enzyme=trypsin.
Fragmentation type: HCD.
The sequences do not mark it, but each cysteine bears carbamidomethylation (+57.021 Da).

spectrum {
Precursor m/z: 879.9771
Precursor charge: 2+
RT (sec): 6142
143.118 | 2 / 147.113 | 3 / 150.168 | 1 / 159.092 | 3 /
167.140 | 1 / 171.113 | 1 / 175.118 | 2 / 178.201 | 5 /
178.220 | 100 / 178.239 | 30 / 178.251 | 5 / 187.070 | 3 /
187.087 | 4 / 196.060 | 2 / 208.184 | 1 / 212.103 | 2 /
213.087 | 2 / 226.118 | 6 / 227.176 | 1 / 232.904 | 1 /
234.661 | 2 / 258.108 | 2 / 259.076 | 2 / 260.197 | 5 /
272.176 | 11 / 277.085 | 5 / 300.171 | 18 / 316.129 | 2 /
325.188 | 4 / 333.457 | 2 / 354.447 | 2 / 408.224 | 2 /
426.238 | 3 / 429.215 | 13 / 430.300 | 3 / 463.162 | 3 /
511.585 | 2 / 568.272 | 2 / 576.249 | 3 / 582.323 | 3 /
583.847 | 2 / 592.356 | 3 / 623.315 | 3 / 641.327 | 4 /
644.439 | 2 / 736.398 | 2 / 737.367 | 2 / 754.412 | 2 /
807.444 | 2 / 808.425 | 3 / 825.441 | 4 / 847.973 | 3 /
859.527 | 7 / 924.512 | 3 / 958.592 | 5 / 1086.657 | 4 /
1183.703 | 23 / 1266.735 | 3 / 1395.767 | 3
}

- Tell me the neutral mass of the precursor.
  A neutral mass of 1757.940 Da follows from (m/z − 1.00728) × 2.

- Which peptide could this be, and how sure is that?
  1. LWEM(ox)PQVTNTIAVLK (near certain, 99%)

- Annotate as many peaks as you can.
  147.113 y_1+
159.092 imm W
260.197 y_2+
272.176 a_2+
300.171 b_2+
325.188 PQV internal
426.238 PQVT internal
429.215 b_3+
430.300 y_4+
463.162 WEM(ox) internal
576.249 b_4+
583.847 y_11-NH3++
592.356 y_11++
641.327 PQVTNT internal
644.439 y_6+
737.367 b_6-CH4SO+
847.973 precursor-CH4SO++
859.527 y_8+
958.592 y_9+
1086.657 y_10+
1183.703 y_11+
1266.735 y_12-CH4SO+

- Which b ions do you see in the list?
  b2, b3 and b4.